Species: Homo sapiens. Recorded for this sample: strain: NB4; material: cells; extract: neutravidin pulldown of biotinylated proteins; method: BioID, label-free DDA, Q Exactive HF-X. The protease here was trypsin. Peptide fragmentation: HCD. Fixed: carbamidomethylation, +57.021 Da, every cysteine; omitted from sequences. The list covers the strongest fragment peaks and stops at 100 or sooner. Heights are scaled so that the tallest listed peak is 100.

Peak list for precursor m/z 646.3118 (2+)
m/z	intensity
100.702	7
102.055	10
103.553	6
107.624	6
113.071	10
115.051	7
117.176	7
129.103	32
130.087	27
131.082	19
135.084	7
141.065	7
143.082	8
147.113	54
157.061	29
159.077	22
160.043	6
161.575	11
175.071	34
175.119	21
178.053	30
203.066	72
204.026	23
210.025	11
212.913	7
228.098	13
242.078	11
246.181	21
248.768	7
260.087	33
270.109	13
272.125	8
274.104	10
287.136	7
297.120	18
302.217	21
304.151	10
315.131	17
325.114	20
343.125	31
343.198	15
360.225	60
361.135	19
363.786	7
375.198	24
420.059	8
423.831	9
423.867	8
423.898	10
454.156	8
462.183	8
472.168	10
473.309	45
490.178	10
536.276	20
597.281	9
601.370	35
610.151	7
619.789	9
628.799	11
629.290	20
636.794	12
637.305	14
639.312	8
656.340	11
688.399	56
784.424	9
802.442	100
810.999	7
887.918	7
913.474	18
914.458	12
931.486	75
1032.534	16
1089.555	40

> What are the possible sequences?
SDGTENSQLNVK - near certain, 99%

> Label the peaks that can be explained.
102.055 -> immonium E | 129.103 -> y1-H2O | 130.087 -> y1-NH3 | 131.082 -> int GT-CO | 141.065 -> int GT-H2O | 147.113 -> y1 | 159.077 -> int GT | 175.071 -> a2 | 203.066 -> b2 | 242.078 -> b3-H2O | 246.181 -> y2 | 260.087 -> b3 | 274.104 -> int DGT | 343.125 -> b4-H2O | 343.198 -> y3-NH3 | 360.225 -> y3 | 361.135 -> b4 | 462.183 -> a5 | 472.168 -> b5-H2O | 473.309 -> y4 | 490.178 -> b5 | 536.276 -> y10-H2O++ | 601.370 -> y5 | 637.305 -> precursor-H2O++ | 688.399 -> y6 | 802.442 -> y7 | 913.474 -> y8-H2O | 914.458 -> y8-NH3 | 931.486 -> y8 | 1032.534 -> y9 | 1089.555 -> y10

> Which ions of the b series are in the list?
b2, b3, b4 and b5.

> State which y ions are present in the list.
y1, y2, y3, y4, y5, y6, y7, y8, y9 and y10.